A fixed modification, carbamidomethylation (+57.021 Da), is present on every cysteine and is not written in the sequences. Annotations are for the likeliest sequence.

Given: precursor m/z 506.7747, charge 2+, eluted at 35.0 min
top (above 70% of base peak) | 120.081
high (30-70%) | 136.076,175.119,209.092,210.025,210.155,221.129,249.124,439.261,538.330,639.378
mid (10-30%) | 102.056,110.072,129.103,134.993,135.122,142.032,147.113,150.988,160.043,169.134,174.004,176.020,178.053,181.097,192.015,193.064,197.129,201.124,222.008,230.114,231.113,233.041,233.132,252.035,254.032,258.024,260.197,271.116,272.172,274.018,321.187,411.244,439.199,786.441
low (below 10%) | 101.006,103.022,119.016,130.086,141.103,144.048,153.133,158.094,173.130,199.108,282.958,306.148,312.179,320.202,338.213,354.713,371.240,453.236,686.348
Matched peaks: 153.133: y1; 210.155: y2; 338.213: y3; 439.261: y4; 538.330: y5; 639.378: y6; 786.441: y7; 135.122: y1-H2O; 320.202: y3-H2O; 321.187: y3-NH3; 209.092: b2-H2O; 102.056: a1; 199.108: a2; 120.081: imm(F)
Possible peptides:
#1 EPFTVTQGK(+6) | firm, 99%
Modified residues: a heavy SILAC label on K9 | Precursor mass error: +1.6 ppm | Organism: Mus musculus

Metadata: The sample was prepared from Mus musculus. Sample details: material: embryonic stem cells; silac mix: Tet1 FLAG IP (light) vs empty vector IP (heavy). Proteolysis: trypsin. Fragmentation was carried out by HCD, with LTQ Orbitrap Velos as the instrument.